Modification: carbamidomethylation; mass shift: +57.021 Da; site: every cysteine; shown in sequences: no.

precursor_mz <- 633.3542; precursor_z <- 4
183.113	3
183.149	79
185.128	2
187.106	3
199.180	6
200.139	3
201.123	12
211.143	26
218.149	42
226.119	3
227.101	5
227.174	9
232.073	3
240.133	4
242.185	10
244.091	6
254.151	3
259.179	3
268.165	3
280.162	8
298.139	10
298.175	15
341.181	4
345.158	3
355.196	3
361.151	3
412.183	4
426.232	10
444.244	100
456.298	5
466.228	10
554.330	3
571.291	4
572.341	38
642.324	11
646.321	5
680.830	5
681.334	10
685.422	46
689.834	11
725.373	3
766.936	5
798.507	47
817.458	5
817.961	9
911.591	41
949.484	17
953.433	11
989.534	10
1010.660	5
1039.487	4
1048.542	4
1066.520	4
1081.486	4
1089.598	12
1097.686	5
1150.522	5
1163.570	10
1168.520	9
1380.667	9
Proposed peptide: AAPLSLCALTAVDQSVLLLKPEAK + a sodium ion in place of a proton (+21.982 Da) (site open) (prob. 90%)
Annotated peaks: 444.244 = y4, 183.149 = internal-PL-28, 798.507 = y7, 685.422 = y6, 218.149 = y2, 911.591 = y8, 572.341 = y5, 211.143 = internal-PL, 298.175 = internal-PLS, 1089.598 = y20(2+), 201.123 = y2-17, 642.324 = internal-PLSLCA, 989.534 = y18(2+), 298.139 = internal-PEA, 242.185 = internal-LK, 426.232 = y4-18, 817.961 = y15(2+) iso1, 227.174 = internal-LL, 280.162 = internal-PLS-18, 199.180 = internal-LL-28, 227.101 = internal-PE, 817.458 = y15(2+), 1010.660 = y9, 1097.686 = y10, 766.936 = y14(2+), 456.298 = y8(2+), 240.133 = b3, 571.291 = internal-PLSLC, 345.158 = internal-LCA, 554.330 = y5-18, 361.151 = internal-SLC, 187.106 = internal-SV, 355.196 = internal-KPE, 232.073 = internal-CA, 200.139 = y2-18, 185.128 = internal-AL

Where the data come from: The protease here was trypsin. Source instrument: Q Exactive Plus.